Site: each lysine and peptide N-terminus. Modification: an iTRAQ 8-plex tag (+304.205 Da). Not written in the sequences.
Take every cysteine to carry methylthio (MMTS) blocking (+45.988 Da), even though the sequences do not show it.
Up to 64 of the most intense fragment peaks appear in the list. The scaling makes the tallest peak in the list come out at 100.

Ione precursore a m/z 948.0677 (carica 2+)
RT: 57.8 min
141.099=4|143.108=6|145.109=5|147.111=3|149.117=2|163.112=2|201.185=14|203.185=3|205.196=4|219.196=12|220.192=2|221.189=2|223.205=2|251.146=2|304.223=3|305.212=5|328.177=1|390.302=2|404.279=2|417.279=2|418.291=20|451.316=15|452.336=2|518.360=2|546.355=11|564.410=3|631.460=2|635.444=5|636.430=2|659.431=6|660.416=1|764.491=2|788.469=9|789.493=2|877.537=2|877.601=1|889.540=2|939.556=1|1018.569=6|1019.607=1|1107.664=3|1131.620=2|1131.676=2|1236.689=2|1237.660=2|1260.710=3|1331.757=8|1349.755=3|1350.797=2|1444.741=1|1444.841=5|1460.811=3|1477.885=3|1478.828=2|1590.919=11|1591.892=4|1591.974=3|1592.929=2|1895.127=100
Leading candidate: LQLETEIEALK
P(correct): 0.99
Chemical formula: C71[13C]14H147N19[15N]2O26
Precursor mass error: -1.5 ppm
Bond coverage: 10 of 10
Protein: Keratin, type I cytoskeletal 18 (KRT18, P05783)
Protein's organism: Homo sapiens
Precursor neutral mass: 1894.121 Da
Peaks accounted for: [(390.302, "a1"), (418.291, "b1"), (451.316, "y1"), (518.360, "a2"), (546.355, "b2"), (564.410, "y2"), (631.460, "a3"), (635.444, "y3"), (659.431, "b3"), (764.491, "y4"), (788.469, "b4"), (889.540, "b5"), (939.556, "p-NH3(2+)"), (1018.569, "b6"), (1107.664, "y7"), (1131.676, "b7"), (1236.689, "y8"), (1260.710, "b8"), (1331.757, "b9"), (1444.841, "b10"), (1460.811, "y10-NH3")]

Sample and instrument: Organism of origin: Homo sapiens. The sample: strain: Calu-3; material: cells. Digest: trypsin. Measurements were performed with TripleTOF 5600 as the instrument.